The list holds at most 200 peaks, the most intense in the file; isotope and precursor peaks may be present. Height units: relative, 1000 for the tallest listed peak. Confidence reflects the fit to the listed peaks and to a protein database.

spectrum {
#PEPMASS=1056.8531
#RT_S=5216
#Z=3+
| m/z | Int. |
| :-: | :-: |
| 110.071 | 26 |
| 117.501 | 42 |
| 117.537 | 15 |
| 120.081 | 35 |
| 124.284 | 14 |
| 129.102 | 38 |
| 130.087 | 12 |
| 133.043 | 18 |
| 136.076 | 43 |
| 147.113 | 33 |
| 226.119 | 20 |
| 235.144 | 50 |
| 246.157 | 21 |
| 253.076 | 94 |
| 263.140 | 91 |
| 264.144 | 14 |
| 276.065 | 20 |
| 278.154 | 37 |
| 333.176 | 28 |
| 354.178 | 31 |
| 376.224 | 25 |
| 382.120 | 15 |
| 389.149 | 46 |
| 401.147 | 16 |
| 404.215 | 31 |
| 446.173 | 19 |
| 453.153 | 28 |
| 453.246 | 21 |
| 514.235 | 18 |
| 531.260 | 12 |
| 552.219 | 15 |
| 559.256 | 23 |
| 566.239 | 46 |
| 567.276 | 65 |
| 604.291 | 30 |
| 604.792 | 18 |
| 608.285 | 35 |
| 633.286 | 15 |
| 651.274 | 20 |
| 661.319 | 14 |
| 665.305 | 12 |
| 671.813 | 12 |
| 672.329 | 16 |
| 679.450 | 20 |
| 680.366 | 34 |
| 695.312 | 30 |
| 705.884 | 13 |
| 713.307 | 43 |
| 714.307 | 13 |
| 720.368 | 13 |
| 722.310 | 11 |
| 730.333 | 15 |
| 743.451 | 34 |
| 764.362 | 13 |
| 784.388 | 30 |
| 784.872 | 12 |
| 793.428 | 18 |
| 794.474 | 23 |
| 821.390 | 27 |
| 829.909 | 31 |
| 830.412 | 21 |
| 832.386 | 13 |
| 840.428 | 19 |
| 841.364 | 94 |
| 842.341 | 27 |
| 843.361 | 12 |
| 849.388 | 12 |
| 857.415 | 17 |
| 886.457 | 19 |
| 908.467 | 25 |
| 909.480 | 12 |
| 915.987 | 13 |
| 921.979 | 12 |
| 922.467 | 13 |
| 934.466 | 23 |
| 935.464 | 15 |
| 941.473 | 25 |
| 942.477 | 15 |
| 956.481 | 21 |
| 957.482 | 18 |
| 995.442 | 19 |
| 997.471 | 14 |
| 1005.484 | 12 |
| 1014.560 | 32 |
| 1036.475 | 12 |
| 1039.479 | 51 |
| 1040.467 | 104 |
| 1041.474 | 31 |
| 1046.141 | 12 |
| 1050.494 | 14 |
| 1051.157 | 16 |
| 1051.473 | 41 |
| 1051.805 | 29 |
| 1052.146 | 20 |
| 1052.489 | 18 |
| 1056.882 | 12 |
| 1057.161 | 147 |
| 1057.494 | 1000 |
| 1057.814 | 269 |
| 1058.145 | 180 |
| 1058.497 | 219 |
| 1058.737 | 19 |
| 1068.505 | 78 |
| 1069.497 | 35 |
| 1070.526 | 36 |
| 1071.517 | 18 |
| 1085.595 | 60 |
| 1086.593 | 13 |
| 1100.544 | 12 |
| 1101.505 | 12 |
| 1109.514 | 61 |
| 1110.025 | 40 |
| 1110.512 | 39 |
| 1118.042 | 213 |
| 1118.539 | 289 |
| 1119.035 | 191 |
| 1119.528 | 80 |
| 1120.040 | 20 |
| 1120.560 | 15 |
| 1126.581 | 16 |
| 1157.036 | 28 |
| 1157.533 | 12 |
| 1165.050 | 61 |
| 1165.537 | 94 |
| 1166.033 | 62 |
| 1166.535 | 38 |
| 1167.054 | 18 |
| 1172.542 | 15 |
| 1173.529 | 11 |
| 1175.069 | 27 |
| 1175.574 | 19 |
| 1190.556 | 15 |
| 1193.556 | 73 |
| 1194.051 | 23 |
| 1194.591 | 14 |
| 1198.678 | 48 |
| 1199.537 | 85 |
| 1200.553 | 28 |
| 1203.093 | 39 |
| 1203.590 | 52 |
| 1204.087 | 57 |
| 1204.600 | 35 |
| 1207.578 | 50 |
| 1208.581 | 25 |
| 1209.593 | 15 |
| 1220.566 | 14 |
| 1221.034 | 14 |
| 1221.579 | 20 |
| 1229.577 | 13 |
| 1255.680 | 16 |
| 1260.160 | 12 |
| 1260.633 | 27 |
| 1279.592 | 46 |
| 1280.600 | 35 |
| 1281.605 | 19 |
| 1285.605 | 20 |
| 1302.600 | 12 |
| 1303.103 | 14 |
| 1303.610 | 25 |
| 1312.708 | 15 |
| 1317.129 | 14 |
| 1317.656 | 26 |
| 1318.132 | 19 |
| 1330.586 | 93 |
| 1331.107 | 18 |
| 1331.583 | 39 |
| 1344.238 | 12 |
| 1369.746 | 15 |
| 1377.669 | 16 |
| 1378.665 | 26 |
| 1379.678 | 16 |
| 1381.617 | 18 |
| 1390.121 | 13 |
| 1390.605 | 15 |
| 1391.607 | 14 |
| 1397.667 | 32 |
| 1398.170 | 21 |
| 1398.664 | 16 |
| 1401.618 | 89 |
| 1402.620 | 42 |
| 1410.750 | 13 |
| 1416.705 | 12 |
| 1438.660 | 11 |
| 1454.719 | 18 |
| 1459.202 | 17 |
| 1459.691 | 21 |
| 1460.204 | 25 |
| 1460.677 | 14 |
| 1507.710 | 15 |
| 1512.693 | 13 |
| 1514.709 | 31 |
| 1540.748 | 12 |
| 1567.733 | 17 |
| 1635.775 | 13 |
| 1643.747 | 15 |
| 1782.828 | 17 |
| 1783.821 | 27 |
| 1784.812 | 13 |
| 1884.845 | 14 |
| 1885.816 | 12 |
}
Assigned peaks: 1118.539 y19 2+ 13C; 1118.042 y19 2+; 1119.035 y19 2+ 13C2; 263.140 b2; 1119.528 y19 2+ 13C3; 1109.514 y19-NH3 2+; 1204.087 y21 2+ 13C2; 1203.590 y21 2+ 13C; 235.144 a2; 389.149 internal-LC[Carbamidomethyl]D; 1279.592 y11; 136.076 Y immonium; 1110.025 y19-NH3 2+ 13C; 1203.093 y21 2+; 129.102 y1-H2O; 120.081 F immonium; 608.285 y5; 1280.600 y11 13C; 147.113 y1; 354.178 internal-PQQ; 695.312 y6; 1783.821 y15 13C; 821.390 b7; 1378.665 y12; 110.071 H immonium; 376.224 b3; 934.466 b8; 453.246 internal-PQQV; 651.274 b5; 1281.605 y11 13C2; 446.173 internal-C[Carbamidomethyl]DIG; 995.442 y8; 133.043 C(cam) immonium; 1782.828 y15; 1379.678 y12 13C; 1507.710 y13; 935.464 b8 13C; 264.144 b2 13C; 1194.591 y21-NH3 2+; 764.362 b6; 1635.775 y14; 832.386 y7; 1784.812 y15 13C2; 1005.484 y17 2+; 130.087 y1-NH3
Likeliest peptide: VYLC[Carbamidomethyl]DIGIPQQVFQEVGINYHSPFGC[Carbamidomethyl]K (0.99)
Molecular formula: C144H214N36O41S2
Calculated mass: 3167.5209 Da
Cleavages seen: 17 of 26
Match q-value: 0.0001
Protein match: Enhancer of mRNA-decapping protein 3 (Edc3, Q8K2D3)
Order not shown by the fragments: V1-Y2, C4-D5, P9-Q10, Q11-V12, G17-N19, P23-C26

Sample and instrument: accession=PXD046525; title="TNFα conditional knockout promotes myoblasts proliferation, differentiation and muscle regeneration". Derived from Mus musculus. Sample details: material: primary myoblasts; genotype: floxed control (Tnf flox); time: 2 days differentiation; extract: nuclear protein fraction. Enzyme: trypsin. The fragmentation method was HCD, and the measurements were made on Orbitrap Exploris 480.